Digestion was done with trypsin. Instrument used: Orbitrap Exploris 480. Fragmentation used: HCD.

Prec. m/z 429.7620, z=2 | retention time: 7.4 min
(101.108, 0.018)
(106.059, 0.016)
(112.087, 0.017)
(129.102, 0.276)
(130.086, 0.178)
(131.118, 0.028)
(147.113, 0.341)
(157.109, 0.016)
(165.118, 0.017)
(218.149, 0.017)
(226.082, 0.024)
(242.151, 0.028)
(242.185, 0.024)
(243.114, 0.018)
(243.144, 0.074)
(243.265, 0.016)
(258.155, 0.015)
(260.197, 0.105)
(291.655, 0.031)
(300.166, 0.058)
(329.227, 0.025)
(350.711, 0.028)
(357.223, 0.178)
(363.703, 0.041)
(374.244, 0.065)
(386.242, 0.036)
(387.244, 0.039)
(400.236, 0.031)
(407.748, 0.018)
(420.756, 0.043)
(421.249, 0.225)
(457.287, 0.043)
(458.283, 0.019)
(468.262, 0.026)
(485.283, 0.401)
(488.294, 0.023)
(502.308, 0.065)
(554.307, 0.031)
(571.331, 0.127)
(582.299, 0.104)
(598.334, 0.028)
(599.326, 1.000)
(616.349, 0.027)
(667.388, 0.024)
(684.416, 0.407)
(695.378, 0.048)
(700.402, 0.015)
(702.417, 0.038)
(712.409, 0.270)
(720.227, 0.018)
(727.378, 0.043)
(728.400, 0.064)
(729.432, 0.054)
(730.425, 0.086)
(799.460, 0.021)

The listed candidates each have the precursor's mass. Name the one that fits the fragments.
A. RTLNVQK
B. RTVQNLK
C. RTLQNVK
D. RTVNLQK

Option B, RTVQNLK. b and y ions matched: 7 for A, 11 for B, 4 for C and 6 for D.

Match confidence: 99%
Assigned peaks: y1+ 147.113 | y2+ 260.197 | y3+ 374.244 | y6+ 702.417 | b2+ 258.155 | b3+ 357.223 | b4+ 485.283 | b4++ 243.144 | b5+ 599.326 | b5++ 300.166 | b6+ 712.409 | y1-H2O+ 129.102 | y1-NH3+ 130.086 | y2-H2O+ 242.185 | b4-NH3+ 468.262 | b5-NH3+ 582.299 | b5-NH3++ 291.655 | b6-NH3+ 695.378 | a3+ 329.227 | a4+ 457.287 | a5+ 571.331 | a6+ 684.416 | precursor-H2O++ 420.756 | precursor-NH3++ 421.249 | immonium K 101.108 | immonium R-NH3 112.087